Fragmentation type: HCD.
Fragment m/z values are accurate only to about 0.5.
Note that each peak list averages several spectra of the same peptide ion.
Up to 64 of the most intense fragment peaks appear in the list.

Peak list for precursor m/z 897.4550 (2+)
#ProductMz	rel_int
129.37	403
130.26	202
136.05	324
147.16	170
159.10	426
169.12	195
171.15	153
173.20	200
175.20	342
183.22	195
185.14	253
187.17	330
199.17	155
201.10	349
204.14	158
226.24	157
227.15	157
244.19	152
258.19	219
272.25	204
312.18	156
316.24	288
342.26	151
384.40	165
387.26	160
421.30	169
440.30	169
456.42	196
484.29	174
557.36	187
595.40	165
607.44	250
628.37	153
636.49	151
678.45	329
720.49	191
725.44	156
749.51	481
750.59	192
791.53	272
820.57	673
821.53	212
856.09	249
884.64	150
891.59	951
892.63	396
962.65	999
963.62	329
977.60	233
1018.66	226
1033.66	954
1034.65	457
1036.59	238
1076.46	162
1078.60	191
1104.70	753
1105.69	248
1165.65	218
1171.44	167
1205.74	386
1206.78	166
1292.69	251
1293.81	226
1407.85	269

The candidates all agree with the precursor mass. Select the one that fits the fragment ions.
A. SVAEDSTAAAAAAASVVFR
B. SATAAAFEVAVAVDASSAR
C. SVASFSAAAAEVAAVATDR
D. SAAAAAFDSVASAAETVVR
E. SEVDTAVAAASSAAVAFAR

A
Matched ions (b and y): 16 for A, 4 for B, 4 for C, 4 for D and 3 for E.

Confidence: confident, 99%
Assigned peaks:
159.10: a2
169.12: b2-H2O
175.20: y1
187.17: b2
258.19: b3
387.26: b4
421.30: y3
484.29: b5-H2O
607.44: y5
678.45: y6
749.51: y7
750.59: y7 iso1
820.57: y8
821.53: y8 iso1
891.59: y9
892.63: y9 iso1
962.65: y10
963.62: y10 iso1
1033.66: y11
1034.65: y11 iso1
1104.70: y12
1105.69: y12 iso1
1205.74: y13
1206.78: y13 iso1
1292.69: y14
1293.81: y14 iso1
1407.85: y15